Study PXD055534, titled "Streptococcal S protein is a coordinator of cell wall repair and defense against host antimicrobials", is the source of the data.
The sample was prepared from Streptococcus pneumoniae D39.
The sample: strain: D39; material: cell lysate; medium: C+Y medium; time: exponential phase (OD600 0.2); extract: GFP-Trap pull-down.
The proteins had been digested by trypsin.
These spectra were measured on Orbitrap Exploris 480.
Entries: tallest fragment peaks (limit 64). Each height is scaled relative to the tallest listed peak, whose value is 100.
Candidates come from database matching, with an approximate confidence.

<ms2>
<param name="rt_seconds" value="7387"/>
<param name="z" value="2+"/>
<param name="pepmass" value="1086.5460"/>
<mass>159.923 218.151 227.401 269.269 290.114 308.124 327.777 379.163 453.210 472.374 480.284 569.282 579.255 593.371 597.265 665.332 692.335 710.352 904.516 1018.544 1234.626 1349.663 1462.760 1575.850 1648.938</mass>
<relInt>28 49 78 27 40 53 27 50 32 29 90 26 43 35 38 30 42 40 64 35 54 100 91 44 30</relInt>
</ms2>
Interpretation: GSYAFALIDSENPDVIYVAK (very high)
Mass error: -0.6 ppm | Cleavages seen: 11 of 19 | Protein match: Glutamine--fructose-6-phosphate aminotransferase [isomerizing] (glmS, Q8DRA8) | Protein positions: 154-173 | Residues whose order the peaks leave open: G1-Y3, F5-A6, S10-E11, P13-V15, Y17-V18, A19-K20
Ion assignments:
* 218.151 = y2
* 290.114 = b3-18
* 308.124 = b3
* 379.163 = b4
* 480.284 = y4
* 579.255 = b6-18
* 593.371 = y5
* 597.265 = b6
* 692.335 = b7-18
* 710.352 = b7
* 904.516 = y8
* 1018.544 = y9
* 1234.626 = y11
* 1349.663 = y12
* 1462.760 = y13
* 1575.850 = y14